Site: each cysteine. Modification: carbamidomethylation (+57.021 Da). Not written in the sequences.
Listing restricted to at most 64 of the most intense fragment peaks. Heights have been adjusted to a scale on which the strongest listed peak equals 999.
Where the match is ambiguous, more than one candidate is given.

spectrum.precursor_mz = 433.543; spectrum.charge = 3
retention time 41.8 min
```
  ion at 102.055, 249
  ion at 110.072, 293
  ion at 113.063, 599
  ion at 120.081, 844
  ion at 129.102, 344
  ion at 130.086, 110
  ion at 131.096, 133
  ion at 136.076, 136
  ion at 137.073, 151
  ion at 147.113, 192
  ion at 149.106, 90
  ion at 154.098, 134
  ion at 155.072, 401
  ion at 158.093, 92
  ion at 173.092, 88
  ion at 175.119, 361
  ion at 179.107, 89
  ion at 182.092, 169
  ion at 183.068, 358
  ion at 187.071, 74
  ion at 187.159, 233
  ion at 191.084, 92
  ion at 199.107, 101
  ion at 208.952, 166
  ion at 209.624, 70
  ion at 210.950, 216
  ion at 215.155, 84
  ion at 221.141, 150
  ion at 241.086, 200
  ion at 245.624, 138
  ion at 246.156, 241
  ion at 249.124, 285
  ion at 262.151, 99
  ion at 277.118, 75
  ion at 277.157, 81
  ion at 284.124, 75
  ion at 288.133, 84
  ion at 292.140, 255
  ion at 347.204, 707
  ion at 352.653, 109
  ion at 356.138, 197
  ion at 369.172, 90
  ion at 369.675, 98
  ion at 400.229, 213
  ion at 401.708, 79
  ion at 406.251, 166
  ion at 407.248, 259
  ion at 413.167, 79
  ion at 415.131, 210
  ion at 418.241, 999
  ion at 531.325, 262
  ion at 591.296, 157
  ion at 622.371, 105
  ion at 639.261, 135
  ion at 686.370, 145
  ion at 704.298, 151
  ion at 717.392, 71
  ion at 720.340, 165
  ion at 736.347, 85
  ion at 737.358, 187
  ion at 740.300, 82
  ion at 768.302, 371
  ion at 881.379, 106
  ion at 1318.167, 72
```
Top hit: M[Oxidation]AHPEGELATAR, 0.98
Chemical formula: C53H87N17O19S; Calculated mass: 1297.6085 Da; Share of listed intensity explained: 40%; Protein: (S)-2-hydroxy-acid oxidase (LOC112296042, A9SRU3); Location: 86-97; Organism: Physcomitrium patens; Precursor neutral mass: 1297.607 Da; Order taken from the database: M1-H3, P4-E5
Marked peaks: y4 = 418.241 | y3 = 347.204 | b7 = 768.302 | y1 = 175.119 | H immonium = 110.072 | y5 = 531.325 | b3-CH4SO = 292.140 | E immonium = 102.055 | y2 = 246.156 | y4-H2O = 400.229 | b3 = 356.138 | b7-CH4SO = 704.298 | b6 = 639.261 | b8 = 881.379 | y1-NH3 = 158.093 | a2 = 191.084 | a7 = 740.300 | int(PEGE) = 413.167 | int(PEG) = 284.124 | y7 = 717.392 | y4^2 = 209.624

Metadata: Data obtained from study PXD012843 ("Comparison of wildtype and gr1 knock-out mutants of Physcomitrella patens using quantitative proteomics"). The sample comes from Physcomitrium patens. Sample details: material: protonema; treatment: low light; mixed genotypes: wild type background (plastid roGFP2 sensor line) and gr1 knockout. Protease used: trypsin. The fragmentation method was HCD, and the measurements were made on Q Exactive.